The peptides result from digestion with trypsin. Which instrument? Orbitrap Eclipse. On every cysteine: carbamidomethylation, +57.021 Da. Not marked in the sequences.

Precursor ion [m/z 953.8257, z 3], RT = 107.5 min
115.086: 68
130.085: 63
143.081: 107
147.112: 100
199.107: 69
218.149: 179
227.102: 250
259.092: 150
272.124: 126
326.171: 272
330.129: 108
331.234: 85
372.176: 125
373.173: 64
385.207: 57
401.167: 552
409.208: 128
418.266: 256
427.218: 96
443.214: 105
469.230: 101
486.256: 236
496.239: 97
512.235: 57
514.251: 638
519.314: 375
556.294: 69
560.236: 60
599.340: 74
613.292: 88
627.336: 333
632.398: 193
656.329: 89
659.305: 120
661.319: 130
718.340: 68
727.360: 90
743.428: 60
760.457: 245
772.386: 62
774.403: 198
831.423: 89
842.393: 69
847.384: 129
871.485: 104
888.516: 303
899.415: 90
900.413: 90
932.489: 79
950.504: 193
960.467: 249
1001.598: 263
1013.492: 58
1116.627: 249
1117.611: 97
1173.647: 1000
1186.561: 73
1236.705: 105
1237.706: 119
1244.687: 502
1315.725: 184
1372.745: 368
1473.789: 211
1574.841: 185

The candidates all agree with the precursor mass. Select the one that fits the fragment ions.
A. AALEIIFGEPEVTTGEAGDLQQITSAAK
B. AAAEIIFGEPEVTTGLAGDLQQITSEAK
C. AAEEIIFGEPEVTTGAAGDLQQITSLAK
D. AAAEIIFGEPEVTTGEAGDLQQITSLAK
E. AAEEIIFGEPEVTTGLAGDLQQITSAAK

Answer: C
b and y ion matches: 4 for A, 3 for B, 26 for C, 13 for D and 16 for E.

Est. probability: 0.99
Peak annotations: {"1173.647": "y11", "514.251": "b5", "401.167": "b4", "1244.687": "y12", "519.314": "y5", "1372.745": "y14", "627.336": "b6", "888.516": "y8", "326.171": "internal-PEV", "1001.598": "y9", "418.266": "y4", "227.102": "internal-EP", "960.467": "b9", "1116.627": "y10", "760.457": "y7", "486.256": "a5", "1473.789": "y15", "774.403": "b7", "950.504": "y19(2+)", "632.398": "y6", "1574.841": "y16", "1315.725": "y13", "218.149": "y2", "259.092": "internal-EE", "272.124": "b3", "372.176": "internal-EEI", "330.129": "internal-AEE", "143.081": "b2", "443.214": "internal-AEEI", "871.485": "y8-17", "147.112": "y1", "496.239": "b5-18", "427.218": "internal-PEVT", "831.423": "b8", "331.234": "y3", "599.340": "a6", "1186.561": "b11", "199.107": "internal-EP-28", "115.086": "a2", "373.173": "a4", "130.085": "y1-17", "743.428": "y7-17"}